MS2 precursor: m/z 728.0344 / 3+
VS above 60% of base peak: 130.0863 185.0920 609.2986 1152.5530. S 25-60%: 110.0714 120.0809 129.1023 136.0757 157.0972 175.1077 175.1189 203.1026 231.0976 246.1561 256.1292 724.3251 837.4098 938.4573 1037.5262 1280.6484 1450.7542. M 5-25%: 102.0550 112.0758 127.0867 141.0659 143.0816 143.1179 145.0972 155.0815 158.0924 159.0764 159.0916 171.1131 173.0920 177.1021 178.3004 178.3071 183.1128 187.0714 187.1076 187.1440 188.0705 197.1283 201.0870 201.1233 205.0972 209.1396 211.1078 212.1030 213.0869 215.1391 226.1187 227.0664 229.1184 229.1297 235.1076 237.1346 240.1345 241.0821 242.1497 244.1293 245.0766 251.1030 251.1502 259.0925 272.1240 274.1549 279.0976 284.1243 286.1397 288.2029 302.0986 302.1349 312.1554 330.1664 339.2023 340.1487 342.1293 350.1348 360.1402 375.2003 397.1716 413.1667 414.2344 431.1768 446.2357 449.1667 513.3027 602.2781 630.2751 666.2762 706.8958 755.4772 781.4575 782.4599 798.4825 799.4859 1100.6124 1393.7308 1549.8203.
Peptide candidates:
1. TTATEEVGLKDVTLDYAEAR (99%)
Error: +0.6 ppm
Cleavages seen: 15 of 19
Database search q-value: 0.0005
From protein: Basement membrane-specific heparan sulfate proteoglycan core protein (O3P69_003490, A0AAW0UMJ9)
Protein positions: 571-590
Assigned peaks: [(609.2986, "y5"), (1152.5530, "y10"), (185.0920, "b2-H2O"), (938.4573, "y8"), (129.1023, "int VG-CO"), (246.1561, "y2"), (1037.5262, "y9"), (724.3251, "y6"), (175.1077, "a2"), (175.1189, "y1"), (1280.6484, "y11"), (203.1026, "b2"), (136.0757, "imm(Y)"), (1450.7542, "y13"), (837.4098, "y7"), (231.0976, "int TE"), (256.1292, "b3-H2O"), (157.0972, "int VG"), (360.1402, "int TEE"), (173.0920, "int TA"), (201.1233, "int VT"), (446.2357, "y4"), (284.1243, "int ATE-H2O"), (259.0925, "int EE"), (155.0815, "int TA-H2O"), (145.0972, "int TA-CO"), (414.2344, "int GLKD"), (213.0869, "int TE-H2O"), (102.0550, "imm(E)"), (158.0924, "y1-NH3"), (431.1768, "int ATEE"), (183.1128, "int VT-H2O"), (330.1664, "int TLD"), (187.1440, "int TL-CO"), (229.1297, "y2-NH3"), (229.1184, "int EV"), (286.1397, "int EVG"), (1393.7308, "y12"), (241.0821, "int EE-H2O"), (143.1179, "int GL-CO"), (201.0870, "int AE"), (211.1078, "int EV-H2O"), (342.1293, "int TEE-H2O"), (375.2003, "y3"), (312.1554, "int TLD-H2O"), (251.1030, "int DY-CO"), (302.1349, "int ATE"), (171.1131, "int GL"), (1549.8203, "y14"), (350.1348, "int DYA"), (215.1391, "int TL"), (279.0976, "int DY"), (197.1283, "int TL-H2O"), (244.1293, "int KD"), (272.1240, "int AEA"), (235.1076, "int YA")]

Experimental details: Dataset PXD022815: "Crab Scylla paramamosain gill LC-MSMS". Source species: Scylla paramamosain. Enzyme: trypsin. Which instrument and fragmentation? Orbitrap Fusion Lumos and HCD.